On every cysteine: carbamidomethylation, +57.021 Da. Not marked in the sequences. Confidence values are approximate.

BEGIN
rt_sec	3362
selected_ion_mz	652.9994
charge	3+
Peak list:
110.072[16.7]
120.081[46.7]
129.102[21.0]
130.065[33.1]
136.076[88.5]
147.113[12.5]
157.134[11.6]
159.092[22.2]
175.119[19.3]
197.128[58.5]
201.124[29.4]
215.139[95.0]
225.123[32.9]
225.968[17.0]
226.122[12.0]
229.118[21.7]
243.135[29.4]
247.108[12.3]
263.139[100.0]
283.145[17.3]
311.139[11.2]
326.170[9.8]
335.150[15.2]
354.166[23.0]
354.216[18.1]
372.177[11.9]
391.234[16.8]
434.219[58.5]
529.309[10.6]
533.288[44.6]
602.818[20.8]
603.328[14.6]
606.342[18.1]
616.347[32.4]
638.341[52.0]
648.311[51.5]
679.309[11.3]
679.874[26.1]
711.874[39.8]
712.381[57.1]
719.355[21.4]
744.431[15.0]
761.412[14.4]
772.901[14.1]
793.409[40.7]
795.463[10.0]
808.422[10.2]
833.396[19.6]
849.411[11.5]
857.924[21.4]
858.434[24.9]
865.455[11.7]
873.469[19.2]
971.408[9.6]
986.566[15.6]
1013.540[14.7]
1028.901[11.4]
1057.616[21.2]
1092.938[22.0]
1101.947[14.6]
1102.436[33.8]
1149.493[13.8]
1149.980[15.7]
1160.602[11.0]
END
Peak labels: 263.139 -> y_2, 391.234 -> y_3, 616.347 -> y_5, 744.431 -> y_6, 873.469 -> y_7, 986.566 -> y_8, 1057.616 -> y_9, 529.309 -> y_9++, 602.818 -> y_10++, 638.341 -> y_11++, 711.874 -> y_12++, 793.409 -> y_13++, 857.924 -> y_14++, 243.135 -> b_2, 372.177 -> b_3, 971.408 -> b_8, 606.342 -> y_11-CH4SO++, 679.874 -> y_12-CH4SO++, 761.412 -> y_13-CH4SO++, 849.411 -> y_14-NH3++, 225.123 -> b_2-H2O, 354.166 -> b_3-H2O, 215.139 -> a_2, 283.145 -> YF-CO internal, 311.139 -> YF internal, 354.216 -> KPQ internal, 120.081 -> imm. F, 136.076 -> imm. Y, 712.381 -> y_12++ 13C
Proposed peptide: ELEYFAM[Oxidation]ALEKPQKPF, probability 99%
Error: +3.1 ppm
Neutral mass: 1955.976 Da
Specificity: one end was not made by the enzyme
Stretches of unproven order: E1-L2, P12-Q13, P15-F16

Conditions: The analysed material came from Scophthalmus maximus. Sample conditions: material: liver lipid droplets; time: 48 hours post-injection; treatment: PBS injection (control). Cleaved with trypsin. MS/MS on Q Exactive HF, fragmentation by HCD.